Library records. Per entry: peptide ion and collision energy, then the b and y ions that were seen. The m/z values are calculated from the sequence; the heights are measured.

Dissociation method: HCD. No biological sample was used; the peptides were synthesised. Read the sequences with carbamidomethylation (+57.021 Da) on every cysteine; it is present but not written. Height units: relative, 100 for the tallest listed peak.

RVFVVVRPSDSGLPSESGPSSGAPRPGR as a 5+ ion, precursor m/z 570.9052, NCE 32
175.119/10 [y1]|301.195/3 [b5++]|327.846/8 [y10+++]|329.193/7 [y3]|355.706/3 [y7++]
399.222/7 [y8++]|428.779/2 [b7++]|442.738/8 [y9++]|480.239/48 [y15+++]|491.265/33 [y10++]
519.776/31 [y11++]|563.292/63 [y12++]|565.952/5 [y18+++]|578.335/12 [b10++]|621.851/3 [b11++]
627.813/28 [y13++]|650.362/70 [b12++]|671.329/55 [y14++]|706.904/100 [b13++]|719.855/32 [y15++]
798.946/6 [b15++]

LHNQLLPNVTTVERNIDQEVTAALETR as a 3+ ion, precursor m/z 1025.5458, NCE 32
175.119/7 [y1]|251.150/47 [b2]|276.167/11 [y2]|365.193/12 [b3]|493.252/16 [b4]
606.336/26 [b5]|719.420/27 [b6]|761.415/4 [y7]|808.424/3 [y14++]|860.484/3 [y8]
973.003/4 [y17++]|979.526/2 [b17++]|1023.527/6 [y18++]|1073.061/3 [y19++]|1117.585/19 [y10]
1178.609/100 [y21++]|1232.612/4 [y11]|1235.151/36 [y22++]|1291.693/18 [y23++]|1355.722/15 [y24++]
1412.744/44 [y25++]

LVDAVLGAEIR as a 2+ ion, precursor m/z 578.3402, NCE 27
175.119/4 [y1]|213.160/34 [b2]|288.203/9 [y2]|328.187/25 [b3]|329.698/1 [y6++]
379.232/1 [y7++]|399.224/49 [b4]|414.751/1 [y8++]|417.246/4 [y3]|488.283/10 [y4]
498.292/23 [b5]|521.798/1 [y10++]|545.304/87 [y5]|611.376/6 [b6]|658.388/95 [y6]
668.398/1 [b7]|739.435/1 [b8]|757.457/31 [y7]|828.494/18 [y8]|868.477/1 [b9]
943.521/100 [y9]|1042.589/5 [y10]

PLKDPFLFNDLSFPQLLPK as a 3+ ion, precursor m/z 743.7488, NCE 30
147.113/19 [y1]|211.144/14 [b2]|244.166/59 [y2]|348.226/21 [y6++]|357.250/18 [y3]
406.239/9 [b7++]|421.760/12 [y7++]|454.266/15 [b4]|479.773/10 [b8++]|594.308/59 [b10++]
695.445/100 [y6]|698.387/12 [b6]|811.471/28 [b7]|842.513/34 [y7]|929.545/98 [y8]
958.540/18 [b8]|1042.630/18 [y9]|1157.656/13 [y10]|1187.609/16 [b10]|1271.699/20 [y11]

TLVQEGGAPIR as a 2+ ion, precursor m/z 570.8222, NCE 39
175.119/36 [y1]|215.139/44 [b2]|288.203/2 [y2]|314.207/4 [b3]|385.256/9 [y3]
456.293/3 [y4]|513.314/6 [y5]|570.336/100 [y6]|699.378/31 [y7]|827.437/31 [y8]
926.505/19 [y9]

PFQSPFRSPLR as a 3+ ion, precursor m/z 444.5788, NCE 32
175.119/13 [y1]|245.128/6 [b2]|288.203/1 [y2]|314.698/1 [y5++]|373.187/1 [b3]
385.256/2 [y3]|436.759/8 [y7++]|460.219/1 [b4]|472.288/4 [y4]|474.240/1 [b8++]
480.275/18 [y8++]|544.304/55 [y9++]|617.838/100 [y10++]

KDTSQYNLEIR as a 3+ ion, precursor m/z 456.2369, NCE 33
144.605/1 [y2++]|175.119/35 [y1]|244.129/14 [b2]|265.668/3 [y4++]|280.637/1 [b5++]
288.203/100 [y2]|345.177/11 [b3]|362.169/1 [b6++]|404.222/1 [y6++]|417.246/63 [y3]
419.190/1 [b7++]|432.209/13 [b4]|475.733/1 [b8++]|530.330/62 [y4]|560.267/34 [b5]
644.373/58 [y5]|723.331/11 [b6]|807.436/14 [y6]|837.374/6 [b7]|950.458/1 [b8]

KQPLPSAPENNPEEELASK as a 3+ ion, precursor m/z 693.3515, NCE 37
147.113/24 [y1]|234.145/45 [y2]|257.161/19 [b2]|305.182/31 [y3]|354.214/4 [b3]
361.713/2 [b7++]|418.266/24 [y4]|451.727/45 [y8++]|467.298/28 [b4]|547.309/22 [y5]
676.351/29 [y6]|678.818/11 [y12++]|722.420/53 [b7]|805.394/20 [y7]|902.447/100 [y8]
948.515/11 [b9]|1016.490/10 [y9]|1062.558/7 [b10]|1130.532/9 [y10]|1176.601/6 [b11]
1259.575/5 [y11]|1356.628/7 [y12]